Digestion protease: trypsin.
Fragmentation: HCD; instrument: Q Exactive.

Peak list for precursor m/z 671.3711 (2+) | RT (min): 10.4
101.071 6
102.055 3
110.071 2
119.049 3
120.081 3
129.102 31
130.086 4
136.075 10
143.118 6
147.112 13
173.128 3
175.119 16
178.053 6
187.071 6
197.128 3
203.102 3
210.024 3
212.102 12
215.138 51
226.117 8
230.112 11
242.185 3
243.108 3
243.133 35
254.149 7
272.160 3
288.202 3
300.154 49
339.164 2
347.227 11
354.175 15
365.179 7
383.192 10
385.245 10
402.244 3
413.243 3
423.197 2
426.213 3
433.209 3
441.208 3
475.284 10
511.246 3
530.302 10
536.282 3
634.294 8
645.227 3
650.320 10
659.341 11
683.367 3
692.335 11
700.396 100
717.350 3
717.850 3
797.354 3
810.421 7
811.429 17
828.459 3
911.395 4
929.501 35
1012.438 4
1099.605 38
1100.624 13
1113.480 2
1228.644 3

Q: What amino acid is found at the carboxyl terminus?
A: Lysine, written K.

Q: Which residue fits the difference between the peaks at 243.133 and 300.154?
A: Observed 57.021, residue mass 57.021, matched to glycine (G).

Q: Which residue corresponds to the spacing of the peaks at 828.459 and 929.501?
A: Peak-to-peak difference 101.042; matches threonine (T), residue mass 101.048.

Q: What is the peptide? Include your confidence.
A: IEGLTQPQQSIK
Posterior probability: 0.99
Close rivals: nothing close

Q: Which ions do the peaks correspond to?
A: 101.071 [immonium Q] | 102.055 [immonium E] | 129.102 [y1-H2O+] | 130.086 [y1-NH3+] | 147.112 [y1+] | 187.071 [internal EG] | 212.102 [internal TQ-H2O] | 215.138 [a2+] | 226.117 [internal QP] | 230.112 [internal TQ] | 242.185 [y2-H2O+] | 243.133 [b2+] | 272.160 [a3+] | 300.154 [b3+] | 347.227 [y3+] | 354.175 [internal QPQ] | 441.208 [internal PQQS] | 475.284 [y4+] | 683.367 [y6-NH3+] | 700.396 [y6+] | 811.429 [y7-NH3+] | 828.459 [y7+] | 929.501 [y8+] | 1099.605 [y10+] | 1228.644 [y11+]

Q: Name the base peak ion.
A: Identity of m/z 700.396: y6+ - the last 6 residues (PQQSIK), charge 1+.

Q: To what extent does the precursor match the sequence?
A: The error is -1.7 ppm relative to the theoretical m/z of 671.3723.

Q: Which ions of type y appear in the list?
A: y1, y3, y4, y6, y7, y8, y10 and y11.

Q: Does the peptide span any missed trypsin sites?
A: Missed sites: 0.